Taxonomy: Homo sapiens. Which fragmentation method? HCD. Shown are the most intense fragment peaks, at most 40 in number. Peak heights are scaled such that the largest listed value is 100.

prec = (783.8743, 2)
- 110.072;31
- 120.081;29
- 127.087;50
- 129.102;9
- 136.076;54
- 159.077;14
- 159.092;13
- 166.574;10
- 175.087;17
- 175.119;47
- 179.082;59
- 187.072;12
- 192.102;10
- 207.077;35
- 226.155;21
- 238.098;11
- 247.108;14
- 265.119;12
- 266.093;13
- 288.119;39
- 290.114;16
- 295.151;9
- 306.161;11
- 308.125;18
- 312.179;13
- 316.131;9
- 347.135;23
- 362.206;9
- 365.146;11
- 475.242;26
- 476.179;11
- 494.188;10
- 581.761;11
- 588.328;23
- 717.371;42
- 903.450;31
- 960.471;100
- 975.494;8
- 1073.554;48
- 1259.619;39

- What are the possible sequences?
  (+43.01)-YTGELGWELYHR [secure, 99%]

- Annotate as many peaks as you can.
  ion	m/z
y(1)	175.119
y(2)	312.179
y(3)	475.242
y(4)	588.328
y(5)	717.371
y(6)	903.450
y(7)	960.471
y(8)	1073.554
y(10)	1259.619
b(1)	207.077
b(2)	308.125
b(3)	365.146
b(4)	494.188
y(2)-NH3	295.151
b(2)-H2O	290.114
b(3)-H2O	347.135
b(4)-H2O	476.179
a(1)	179.082
internal-TG	159.077
internal-GE	187.072
internal-TGE	288.119
internal-WE	316.131
immonium H	110.072
immonium Y	136.076
immonium W	159.092

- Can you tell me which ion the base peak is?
  You are looking at y(7) at m/z 960.471, which corresponds to the last 7 residues (GWELYHR), charge 1+.

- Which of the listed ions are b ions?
  b1, b2, b3 and b4.

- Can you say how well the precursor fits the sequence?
  Compared with the calculated m/z (783.8704), the error amounts to +4.9 ppm.